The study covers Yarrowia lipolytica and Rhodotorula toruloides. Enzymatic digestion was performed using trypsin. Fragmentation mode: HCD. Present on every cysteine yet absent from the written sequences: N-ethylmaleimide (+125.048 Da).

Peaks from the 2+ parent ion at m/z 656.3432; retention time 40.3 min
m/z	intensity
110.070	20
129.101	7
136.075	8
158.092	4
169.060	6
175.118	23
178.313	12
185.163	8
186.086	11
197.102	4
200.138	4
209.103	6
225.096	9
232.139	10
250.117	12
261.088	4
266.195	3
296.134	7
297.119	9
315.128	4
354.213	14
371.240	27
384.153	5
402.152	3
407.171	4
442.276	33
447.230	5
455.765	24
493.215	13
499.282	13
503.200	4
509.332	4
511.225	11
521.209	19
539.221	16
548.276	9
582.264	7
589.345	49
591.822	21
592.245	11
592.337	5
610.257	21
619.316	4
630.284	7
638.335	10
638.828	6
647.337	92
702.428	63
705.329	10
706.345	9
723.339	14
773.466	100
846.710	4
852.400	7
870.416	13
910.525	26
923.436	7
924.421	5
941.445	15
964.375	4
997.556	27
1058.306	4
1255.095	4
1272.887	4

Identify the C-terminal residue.
Arginine [R].

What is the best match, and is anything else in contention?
{"EGQSHALFAPVR": "firm, 99%"}

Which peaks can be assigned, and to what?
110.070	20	Imm-H
129.101	7	n/a
136.075	8	n/a
158.092	4	y1-NH3
169.060	6	b2-H2O
175.118	23	y1
178.313	12	n/a
185.163	8	n/a
186.086	11	internal GQ
197.102	4	internal SH-CO
200.138	4	n/a
209.103	6	internal HA
225.096	9	internal SH
232.139	10	n/a
250.117	12	n/a
261.088	4	n/a
266.195	3	n/a
296.134	7	internal SHA
297.119	9	b3-H2O
315.128	4	b3
354.213	14	y3-NH3
371.240	27	y3
384.153	5	b4-H2O
402.152	3	n/a
407.171	4	n/a
442.276	33	y4
447.230	5	n/a
455.765	24	y8²⁺
493.215	13	n/a
499.282	13	y9²⁺
503.200	4	n/a
509.332	4	n/a
511.225	11	a5
521.209	19	b5-H2O
539.221	16	b5
548.276	9	n/a
582.264	7	a6
589.345	49	y5
591.822	21	y11²⁺
592.245	11	b6-H2O
592.337	5	n/a
610.257	21	b6
619.316	4	n/a
630.284	7	n/a
638.335	10	n/a
638.828	6	n/a
647.337	92	parent-H2O²⁺
702.428	63	y6
705.329	10	b7-H2O
706.345	9	n/a
723.339	14	b7
773.466	100	y7
846.710	4	n/a
852.400	7	b8-H2O
870.416	13	b8
910.525	26	y8
923.436	7	b9-H2O
924.421	5	b9-NH3
941.445	15	b9
964.375	4	n/a
997.556	27	y9
1058.306	4	n/a
1255.095	4	n/a
1272.887	4	n/a

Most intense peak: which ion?
Ion: y7. m/z: 773.466. Corresponds to the last 7 residues (ALFAPVR), charge 1+.